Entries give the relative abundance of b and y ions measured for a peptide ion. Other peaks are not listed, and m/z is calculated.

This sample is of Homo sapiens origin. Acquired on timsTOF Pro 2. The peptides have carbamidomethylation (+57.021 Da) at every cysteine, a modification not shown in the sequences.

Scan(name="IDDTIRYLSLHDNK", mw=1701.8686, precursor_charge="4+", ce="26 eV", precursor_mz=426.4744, peak_mz=[261.156,376.183,513.242,573.307,626.326,680.373,713.358,826.442,877.441,990.525], rel=[1000,649,672,839,52,540,586,144,333,615], ion=["y2","y3","y4","y9++","y5","y11++","y6","y7","b7","b8"])

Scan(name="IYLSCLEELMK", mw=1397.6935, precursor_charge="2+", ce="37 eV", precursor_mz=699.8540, peak_mz=[520.280,649.323,762.407,922.437,1009.469,1122.553], rel=[1000,268,659,841,634,683], ion=["y4","y5","y6","y7","y8","y9"])

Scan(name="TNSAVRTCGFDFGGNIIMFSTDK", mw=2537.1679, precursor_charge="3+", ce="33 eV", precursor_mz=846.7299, peak_mz=[262.140,363.187,374.167,445.711,450.219,473.235,477.752,534.773,547.756,597.288,605.269,629.337,665.329,678.804,707.314,722.842,728.328,730.384,735.825,792.847,796.377,824.887,841.412,849.389,890.415,904.903,905.931,947.436,954.496,955.427,971.451,1033.477,1044.985,1068.539,1083.011,1094.505,1118.530,1125.561,1139.025,1162.046,1182.582,1209.532,1329.651,1356.600,1444.678,1470.643,1584.686], rel=[323,305,259,360,797,166,286,342,295,1000,369,271,431,855,323,461,686,172,403,529,308,305,905,554,138,323,268,295,215,277,391,240,311,246,286,145,265,206,117,461,375,191,160,138,225,212,138], ion=["y2","y3","b4","b8++","y4","b5","y8++","y9++","b10++","y5","b11++","b6","y12++","b12++","b13++","y13++","y6","b7","b14++","b15++","y14++","y15++","y7","b16++","b8","y16++","b17++","b9","y8","y17++","b18++","y18++","b19++","y9","y19++","b10","y20++","y10","b21++","y21++","y11","b11","y12","b12","y13","b14","b15"])

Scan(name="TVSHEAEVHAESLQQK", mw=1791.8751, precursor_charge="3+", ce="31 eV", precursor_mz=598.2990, peak_mz=[288.155,425.214,470.746,495.736,516.314,520.280,554.257,584.801,595.775,603.346,620.320,625.294,639.292,684.841,732.389,753.371,754.337,759.863,796.887,803.426,823.892,853.405,940.485,990.464,1039.553,1168.596,1239.633], rel=[209,144,306,120,152,290,43,182,322,254,343,310,75,162,249,284,247,187,1000,408,209,215,55,116,81,164,142], ion=["b3","b4","y8++","b9++","y4","y9++","b5","y10++","b11++","y5","y11++","b6","b12++","y12++","y6","y13++","b7","b14++","y14++","y7","b15++","b8","y8","b9","y9","y10","y11"])

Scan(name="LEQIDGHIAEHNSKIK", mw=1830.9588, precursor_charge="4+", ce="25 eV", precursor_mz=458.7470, peak_mz=[363.716,463.756,520.298,589.367,656.325,674.852,726.426,731.394,855.468,926.505,1039.589,1233.670], rel=[826,686,1000,562,545,994,489,540,337,354,494,567], ion=["y6++","y8++","y9++","y5","b6","y12++","y6","y13++","y7","y8","y9","y11"])

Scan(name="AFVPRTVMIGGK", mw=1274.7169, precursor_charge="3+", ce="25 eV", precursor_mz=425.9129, peak_mz=[261.156,479.779,505.280,529.313,602.847,705.396,771.451], rel=[456,829,648,1000,502,297,682], ion=["y3","y9++","y5","y10++","y11++","y7","b7"])

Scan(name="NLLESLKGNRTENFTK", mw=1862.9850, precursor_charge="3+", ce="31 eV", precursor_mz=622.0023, peak_mz=[228.134,341.218,509.272,533.767,597.815,638.314,654.357,670.377,697.873,739.362,762.394,818.936,855.493,875.478,1066.528], rel=[351,414,462,315,422,243,590,147,494,402,1000,478,271,450,76], ion=["b2","b3","y4","y9++","y10++","y5","y11++","b6","y12++","y6","y13++","y14++","b8","y15++","y9"])

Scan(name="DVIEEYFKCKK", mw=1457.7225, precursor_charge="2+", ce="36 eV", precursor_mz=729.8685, peak_mz=[215.103,328.187,435.238,457.229,563.333,586.272,710.402,749.335,873.465,1002.508,1131.550,1184.529,1244.634,1312.624], rel=[344,723,529,891,790,664,697,798,798,681,1000,513,294,588], ion=["b2","b3","y3","b4","y4","b5","y5","b6","y6","y7","y8","b9","y9","b10"])

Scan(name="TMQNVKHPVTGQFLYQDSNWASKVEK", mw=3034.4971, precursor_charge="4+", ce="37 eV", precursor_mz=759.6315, peak_mz=[331.198,375.224,468.740,475.197,518.274,590.351,661.338,661.388,727.849,734.872,791.414,839.419,847.467,936.975,961.510,1000.989,1048.542,1050.523,1095.026,1163.569,1291.628,1454.691], rel=[779,417,1000,589,822,804,546,491,613,749,706,810,718,558,331,368,288,393,319,515,264,577], ion=["y6++","y3","b8++","b4","b9++","y5","b12++","y6","y12++","b13++","b14++","b7","y7","b16++","y8","y17++","y9","y18++","b19++","y10","y11","y12"])

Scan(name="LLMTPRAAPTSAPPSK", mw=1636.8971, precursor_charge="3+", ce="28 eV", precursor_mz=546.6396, peak_mz=[392.714,427.749,428.250,459.264,586.320,590.328,640.852,687.367,706.372,762.914,784.420,854.492,926.494,1052.592], rel=[461,444,633,220,423,413,479,378,1000,399,420,203,311,388], ion=["y8++","b8++","y4","b4","y6","y12++","y13++","y7","y14++","y15++","y8","b8","y10","b10"])

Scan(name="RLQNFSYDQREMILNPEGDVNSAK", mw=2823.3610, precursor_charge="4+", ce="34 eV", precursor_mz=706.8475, peak_mz=[373.701,398.251,419.225,458.722,512.294,515.744,518.293,633.320,690.342,719.347,746.394,784.867,819.384,836.920,841.409,897.951,916.437,954.973,958.463,1024.485,1030.480], rel=[339,31,264,849,229,404,284,216,784,199,236,319,226,435,620,411,1000,575,384,161,209], ion=["b6++","b3","y4","y9++","b4","y10++","y5","y6","y7","b11++","b6","b12++","y8","y15++","b13++","b14++","y9","b15++","y17++","b8","y10"])

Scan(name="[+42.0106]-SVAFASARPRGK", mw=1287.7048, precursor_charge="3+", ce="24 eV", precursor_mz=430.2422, peak_mz=[300.155,421.751,457.288,495.286,530.804,580.338,842.495], rel=[392,775,445,761,1000,378,440], ion=["b3","y8++","y4","y9++","y10++","y11++","y8"])

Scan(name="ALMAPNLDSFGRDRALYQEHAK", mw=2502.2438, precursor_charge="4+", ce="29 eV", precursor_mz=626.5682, peak_mz=[218.150,316.169,387.206,722.376,959.495,1059.030,1117.535], rel=[639,1000,891,412,807,487,496], ion=["y2","b3","b4","y12++","y8","y18++","b11"])

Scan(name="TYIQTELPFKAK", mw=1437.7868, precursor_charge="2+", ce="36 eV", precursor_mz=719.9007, peak_mz=[378.202,493.313,590.366,703.450,736.351,832.493,849.435,933.540,1061.599,1174.683], rel=[807,629,847,541,653,250,419,1000,621,411], ion=["b3","y4","y5","y6","b6","y7","b7","y8","y9","y10"])